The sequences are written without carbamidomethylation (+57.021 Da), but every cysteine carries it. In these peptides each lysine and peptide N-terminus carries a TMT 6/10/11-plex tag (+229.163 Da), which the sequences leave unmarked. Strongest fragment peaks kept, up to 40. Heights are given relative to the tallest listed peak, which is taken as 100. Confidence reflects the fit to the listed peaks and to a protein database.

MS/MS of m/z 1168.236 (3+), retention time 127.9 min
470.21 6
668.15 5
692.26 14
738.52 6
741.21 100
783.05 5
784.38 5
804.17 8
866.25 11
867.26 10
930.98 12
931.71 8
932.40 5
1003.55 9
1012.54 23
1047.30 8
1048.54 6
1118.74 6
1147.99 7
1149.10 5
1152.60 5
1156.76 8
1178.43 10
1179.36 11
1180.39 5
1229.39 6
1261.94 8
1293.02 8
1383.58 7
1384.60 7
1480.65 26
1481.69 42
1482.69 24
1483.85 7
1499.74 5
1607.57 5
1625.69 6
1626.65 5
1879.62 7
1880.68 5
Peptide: SPGAFDMSGVGGSLAESVGSPPPAAT[+79.9663]PTPTPPTR
ID confidence: low
Competing matches: SPGAFDMSGVGGSLAESVGSPPPAATPT[+79.9663]PTPPTR - very low; SPGAFDMSGVGGSLAESVGSPPPAATPTPT[+79.9663]PPTR - very low
Localization is not certain.
Precursor neutral mass: 3501.686 Da
Ion assignments (best match):
470.21 6 y4
668.15 5 y6
692.26 14 y13^2 or y14-H3PO4^2
738.52 6 ?
741.21 100 y14^2
783.05 5 ?
784.38 5 y15^2
804.17 8 b6
866.25 11 y8
867.26 10 ?
930.98 12 b18-H2O^2
931.71 8 ?
932.40 5 ?
1003.55 9 ?
1012.54 23 ?
1047.30 8 y9
1048.54 6 ?
1118.74 6 ?
1147.99 7 ?
1149.10 5 ?
1152.60 5 ?
1156.76 8 ?
1178.43 10 b10
1179.36 11 ?
1180.39 5 ?
1229.39 6 ?
1261.94 8 ?
1293.02 8 ?
1383.58 7 y13
1384.60 7 y13+i
1480.65 26 y14
1481.69 42 ?
1482.69 24 ?
1483.85 7 ?
1499.74 5 ?
1607.57 5 y16-NH3
1625.69 6 y17-H3PO4
1626.65 5 y17-H3PO4+i
1879.62 7 ?
1880.68 5 ?

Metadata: This one is from Mus musculus. Sample details: strain: Collaborative Cross strains (mixed in multiplex); material: liver; treatment: fasted 6 hours; extract: Fe-NTA phosphopeptide enrichment; multiplexed samples: male and female mice of 58 Collaborative Cross strains plus pooled reference. The enzyme used for digestion was trypsin. Fragmentation used: CID. MS2 resolution: low (0.5 m/z tolerance).